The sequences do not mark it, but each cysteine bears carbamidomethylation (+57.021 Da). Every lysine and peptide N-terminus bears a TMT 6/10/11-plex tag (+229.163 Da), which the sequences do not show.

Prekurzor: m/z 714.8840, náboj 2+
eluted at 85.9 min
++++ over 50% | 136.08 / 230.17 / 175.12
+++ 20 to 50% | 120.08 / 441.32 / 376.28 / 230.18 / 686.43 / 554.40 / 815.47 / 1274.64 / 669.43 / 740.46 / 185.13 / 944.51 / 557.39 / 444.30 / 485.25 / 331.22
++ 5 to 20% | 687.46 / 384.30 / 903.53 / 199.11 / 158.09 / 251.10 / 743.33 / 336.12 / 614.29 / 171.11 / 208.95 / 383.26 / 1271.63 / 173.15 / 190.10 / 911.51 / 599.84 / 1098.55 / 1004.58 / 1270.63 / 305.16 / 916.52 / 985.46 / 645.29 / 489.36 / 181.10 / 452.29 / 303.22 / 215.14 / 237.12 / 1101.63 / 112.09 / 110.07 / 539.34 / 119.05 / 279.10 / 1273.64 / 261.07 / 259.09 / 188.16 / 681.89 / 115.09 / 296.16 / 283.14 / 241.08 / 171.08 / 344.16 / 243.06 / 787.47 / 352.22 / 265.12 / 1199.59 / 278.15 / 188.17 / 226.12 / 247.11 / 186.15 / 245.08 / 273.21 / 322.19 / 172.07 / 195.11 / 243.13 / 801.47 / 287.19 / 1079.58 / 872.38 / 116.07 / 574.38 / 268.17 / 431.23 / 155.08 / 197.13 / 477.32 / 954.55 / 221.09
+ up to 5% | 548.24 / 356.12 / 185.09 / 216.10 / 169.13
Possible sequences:
- TLLEEEYFR, probability 99%
Modifications: only the fixed ones
Monoisotopic mass: 1427.7499 Da
Precursor error: +2.5 ppm
Bonds covered: 8 of 8
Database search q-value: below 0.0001
Protein: DNA mismatch repair protein Msh6 (MSH6, P52701)
Taxon: Homo sapiens
Measured neutral mass: 1427.753 Da
Order not fixed by the main ion series: none
Peak assignments:
immonium R-NH3: 112.09
immonium F: 120.08
immonium Y: 136.08
y1-NH3: 158.09
y1: 175.12
intact tag: 230.17
a1: 303.22
y2-NH3: 305.16
y2: 322.19
b1: 331.22
b2: 444.30
y3: 485.25
b3: 557.39
y4: 614.29
b4: 686.43
y5: 743.33
a5: 787.47
b5: 815.47
y6: 872.38
a6: 916.52
b6: 944.51
y7: 985.46
y8: 1098.55

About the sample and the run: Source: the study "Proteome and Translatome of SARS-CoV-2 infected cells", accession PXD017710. Species: Homo sapiens. Protease used: trypsin. Spectra from Q Exactive HF, fragmentation method HCD.